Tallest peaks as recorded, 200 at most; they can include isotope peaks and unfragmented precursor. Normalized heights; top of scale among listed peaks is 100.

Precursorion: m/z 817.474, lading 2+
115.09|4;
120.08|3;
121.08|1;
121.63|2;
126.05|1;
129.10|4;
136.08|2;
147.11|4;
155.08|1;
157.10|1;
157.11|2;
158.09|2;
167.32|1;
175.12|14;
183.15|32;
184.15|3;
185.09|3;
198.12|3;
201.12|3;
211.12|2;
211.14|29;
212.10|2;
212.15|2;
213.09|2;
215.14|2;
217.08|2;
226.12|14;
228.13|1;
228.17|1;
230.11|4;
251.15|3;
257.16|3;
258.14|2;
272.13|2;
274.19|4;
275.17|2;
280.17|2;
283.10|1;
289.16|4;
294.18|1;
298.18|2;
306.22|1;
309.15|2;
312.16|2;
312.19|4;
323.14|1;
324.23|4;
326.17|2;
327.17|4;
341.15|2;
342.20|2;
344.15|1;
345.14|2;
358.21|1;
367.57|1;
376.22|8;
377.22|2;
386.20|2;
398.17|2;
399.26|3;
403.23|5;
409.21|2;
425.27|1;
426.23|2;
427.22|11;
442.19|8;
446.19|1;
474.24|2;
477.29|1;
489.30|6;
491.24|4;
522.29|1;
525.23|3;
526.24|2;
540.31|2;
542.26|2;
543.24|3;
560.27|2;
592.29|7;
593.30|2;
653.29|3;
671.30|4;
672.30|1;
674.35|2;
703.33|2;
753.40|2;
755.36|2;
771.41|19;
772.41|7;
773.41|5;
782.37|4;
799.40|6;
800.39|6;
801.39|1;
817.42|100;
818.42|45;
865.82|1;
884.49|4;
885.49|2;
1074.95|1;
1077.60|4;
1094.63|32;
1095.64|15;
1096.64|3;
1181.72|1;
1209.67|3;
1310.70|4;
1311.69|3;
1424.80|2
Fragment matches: y1 +R at 175.12 | y2 +N at 289.16 | y4 +QG at 474.24 | y6 +SI at 674.35 | y7 +P at 771.41 | y7^2 at 386.20 | y8 +L at 884.49 | y10 +PL at 1094.63 | y11 +D at 1209.67 | y12 +T at 1310.70 | b2 +LP at 211.14 | b3 +L at 324.23 | b4 +T at 425.27 | b5 +D at 540.31 | y1-H2O at 157.11 | y1-NH3 at 158.09 | y2-NH3 at 272.13 | y7-H2O at 753.40 | y10-NH3 at 1077.60 | b3-H2O at 306.22 | b5-H2O at 522.29 | a2 at 183.15 | PS-CO internal at 157.10 | PS internal at 185.09 | SI internal at 201.12 | DP internal at 213.09 | LT internal at 215.14 | TD internal at 217.08 | LPS-H2O internal at 280.17 | PLT-H2O internal at 294.18 | LPS internal at 298.18 | PLT internal at 312.19 | DPL internal at 326.17 | PSIQ internal at 426.23 | PLTD internal at 427.22 | a2 iso1 at 184.15 | b2 iso1 at 212.15 | y7 iso1 at 772.41 | y8 iso1 at 885.49 | y10 iso1 at 1095.64 | y10 iso2 at 1096.64
Candidate: LPLTDPLLPSIQGNR
Estimated confidence: 99%
Formula: C73H124N20O22 | Matched intensity: 41% | Bond coverage: 10 of 14 | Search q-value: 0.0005 | Neutral mass: 1632.933 Da | Order taken from the database: L1-P2, P6-L7, S10-I11, Q12-G13

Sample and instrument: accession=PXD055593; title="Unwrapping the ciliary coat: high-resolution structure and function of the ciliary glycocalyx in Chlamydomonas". Sample origin: Chlamydomonas reinhardtii. Experimental condition: strain: M32; genotype: wild type; material: isolated cilia. Protease used: trypsin. Setup: Q Exactive HF, HCD.